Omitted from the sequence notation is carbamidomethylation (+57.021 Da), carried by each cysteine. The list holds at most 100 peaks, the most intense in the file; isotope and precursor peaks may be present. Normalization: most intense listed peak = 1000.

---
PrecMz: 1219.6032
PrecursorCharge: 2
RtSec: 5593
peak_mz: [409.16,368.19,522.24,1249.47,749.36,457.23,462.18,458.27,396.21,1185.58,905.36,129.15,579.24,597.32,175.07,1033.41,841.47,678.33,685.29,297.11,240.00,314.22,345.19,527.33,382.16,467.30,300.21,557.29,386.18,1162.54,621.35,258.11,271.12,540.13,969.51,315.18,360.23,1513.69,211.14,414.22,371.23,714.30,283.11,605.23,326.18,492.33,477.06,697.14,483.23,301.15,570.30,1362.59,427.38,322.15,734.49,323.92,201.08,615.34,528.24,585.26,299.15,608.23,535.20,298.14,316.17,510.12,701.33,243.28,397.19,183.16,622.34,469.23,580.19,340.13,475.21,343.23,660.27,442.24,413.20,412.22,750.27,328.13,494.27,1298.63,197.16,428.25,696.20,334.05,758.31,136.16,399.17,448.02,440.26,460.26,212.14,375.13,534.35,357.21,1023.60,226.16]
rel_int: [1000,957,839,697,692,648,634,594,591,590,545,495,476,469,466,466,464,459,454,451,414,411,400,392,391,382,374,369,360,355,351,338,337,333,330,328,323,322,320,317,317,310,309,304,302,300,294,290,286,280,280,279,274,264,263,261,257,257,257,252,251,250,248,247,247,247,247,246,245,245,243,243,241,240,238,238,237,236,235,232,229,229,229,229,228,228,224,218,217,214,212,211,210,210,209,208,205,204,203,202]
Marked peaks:
175.07: y(1) +R
322.15: y(2) +M(ox)
409.16: y(3) +S
522.24: y(4) +L
621.35: y(5) +V
749.36: y(6) +Q
905.36: y(8) +GV
1033.41: y(9) +Q
1162.54: y(10) +E
1249.47: y(11) +S
1362.59: y(12) +L
258.11: b(2) +EQ
414.22: b(4) +GV
528.24: b(5) +N
615.34: b(6) +S
714.30: b(7) +V
240.00: b(2)-H2O
297.11: b(3)-H2O
396.21: b(4)-H2O
510.12: b(5)-H2O
696.20: b(7)-H2O
386.18: a(4)
750.27: y(6) isotope
Best candidate: EQGVNSVFSQLSEQGVQVLSM(ox)R
Posterior probability: 99%
Other possibilities: none in contention
PTMs: oxidation on M21
Formula: C102H168N30O37S
Calculated monoisotopic mass: 2437.1907 Da
Matched intensity: 29%
Measured neutral mass: 2437.192 Da

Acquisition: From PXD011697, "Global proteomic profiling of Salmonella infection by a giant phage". The sample was sourced from Salmonella phage SPN3US. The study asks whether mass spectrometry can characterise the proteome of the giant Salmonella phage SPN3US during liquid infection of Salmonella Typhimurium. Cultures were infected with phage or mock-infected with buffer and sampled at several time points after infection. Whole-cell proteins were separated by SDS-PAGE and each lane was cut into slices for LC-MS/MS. Cleavage enzyme: trypsin. Which instrument? Orbitrap Fusion Lumos. MS2 resolution: low (0.5 m/z tolerance).